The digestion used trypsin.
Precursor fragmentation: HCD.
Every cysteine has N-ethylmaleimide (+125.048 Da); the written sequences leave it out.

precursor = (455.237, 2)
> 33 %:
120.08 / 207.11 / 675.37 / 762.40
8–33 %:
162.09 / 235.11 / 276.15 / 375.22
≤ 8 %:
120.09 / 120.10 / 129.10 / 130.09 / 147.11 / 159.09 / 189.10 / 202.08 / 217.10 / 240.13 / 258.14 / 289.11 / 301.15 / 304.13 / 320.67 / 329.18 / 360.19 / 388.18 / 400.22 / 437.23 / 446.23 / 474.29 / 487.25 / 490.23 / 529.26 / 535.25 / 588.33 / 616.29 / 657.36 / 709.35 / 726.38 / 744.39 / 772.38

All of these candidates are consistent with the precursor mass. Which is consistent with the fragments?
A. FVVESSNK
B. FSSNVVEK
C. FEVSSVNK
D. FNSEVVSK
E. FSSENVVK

Answer: B
Series b and y, matched ions: 2 for A, 9 for B, 2 for C, 2 for D and 5 for E.

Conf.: 99%
Fragment ions: 120.08 is immonium F | 129.10 is y1-H2O+ | 130.09 is y1-NH3+ | 147.11 is y1+ | 202.08 is internal SN | 207.11 is a2+ | 217.10 is b2-H2O+ | 235.11 is b2+ | 258.14 is y2-H2O+ | 276.15 is y2+ | 289.11 is internal SSN | 301.15 is internal SNV | 304.13 is b3-H2O+ | 329.18 is y6-H2O++ | 375.22 is y3+ | 388.18 is internal SSNV | 400.22 is internal SNVV | 446.23 is prec-H2O++ | 474.29 is y4+ | 535.25 is b5+ | 588.33 is y5+ | 657.36 is y6-H2O+ | 675.37 is y6+ | 744.39 is y7-H2O+ | 762.40 is y7+